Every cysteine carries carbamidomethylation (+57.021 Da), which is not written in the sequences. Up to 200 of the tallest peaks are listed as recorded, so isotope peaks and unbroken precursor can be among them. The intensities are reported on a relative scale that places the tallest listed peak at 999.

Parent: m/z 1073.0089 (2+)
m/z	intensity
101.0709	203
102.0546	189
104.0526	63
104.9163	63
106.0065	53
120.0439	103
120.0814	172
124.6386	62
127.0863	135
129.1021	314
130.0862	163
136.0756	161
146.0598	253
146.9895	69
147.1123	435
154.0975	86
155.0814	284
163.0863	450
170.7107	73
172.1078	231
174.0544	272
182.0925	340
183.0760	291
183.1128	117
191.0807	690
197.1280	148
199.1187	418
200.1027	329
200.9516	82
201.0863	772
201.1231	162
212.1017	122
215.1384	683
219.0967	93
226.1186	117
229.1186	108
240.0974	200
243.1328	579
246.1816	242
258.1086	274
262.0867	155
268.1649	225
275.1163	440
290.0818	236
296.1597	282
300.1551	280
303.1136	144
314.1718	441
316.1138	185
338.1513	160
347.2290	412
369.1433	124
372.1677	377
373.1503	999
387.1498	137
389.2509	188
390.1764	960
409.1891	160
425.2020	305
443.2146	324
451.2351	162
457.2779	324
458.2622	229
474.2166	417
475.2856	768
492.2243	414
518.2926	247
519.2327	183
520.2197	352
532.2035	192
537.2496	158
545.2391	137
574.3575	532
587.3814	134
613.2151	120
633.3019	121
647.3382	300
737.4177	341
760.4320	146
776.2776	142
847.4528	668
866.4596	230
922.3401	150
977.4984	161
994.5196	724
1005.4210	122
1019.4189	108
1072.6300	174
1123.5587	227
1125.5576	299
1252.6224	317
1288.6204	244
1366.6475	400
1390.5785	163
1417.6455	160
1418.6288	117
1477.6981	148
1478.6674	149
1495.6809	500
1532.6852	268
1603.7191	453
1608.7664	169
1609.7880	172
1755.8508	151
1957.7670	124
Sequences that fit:
1. ELAEVADEYMFSLEENKK, probability 99%
PTMs: none | Theoretical neutral mass: 2143.9984 Da | Intensity explained: 30% | Bond coverage: 15 of 17 | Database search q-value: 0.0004 | Observed mass: 2144.003 Da
Assignments:
- 102.0546: a1
- 104.0526: imm. M
- 120.0814: imm. F
- 129.1021: y1-H2O
- 130.0862: y1-NH3
- 136.0756: imm. Y
- 147.1123: y1
- 215.1384: a2
- 243.1328: b2
- 296.1597: b3-H2O
- 300.1551: int AEV
- 314.1718: b3
- 316.1138: int ADE
- 389.2509: y3
- 425.2020: b4-H2O
- 443.2146: b4
- 518.2926: y4
- 647.3382: y5
- 760.4320: y6
- 847.4528: y7
- 977.4984: y8-NH3
- 994.5196: y8
- 1125.5576: y9
- 1288.6204: y10
- 1417.6455: y11
- 1532.6852: y12
- 1603.7191: y13

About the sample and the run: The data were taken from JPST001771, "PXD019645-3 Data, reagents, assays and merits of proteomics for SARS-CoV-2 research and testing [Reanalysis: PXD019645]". Recorded for this sample: material: cells. Proteins were cut into peptides with trypsin. MS/MS acquired on Orbitrap Fusion Lumos.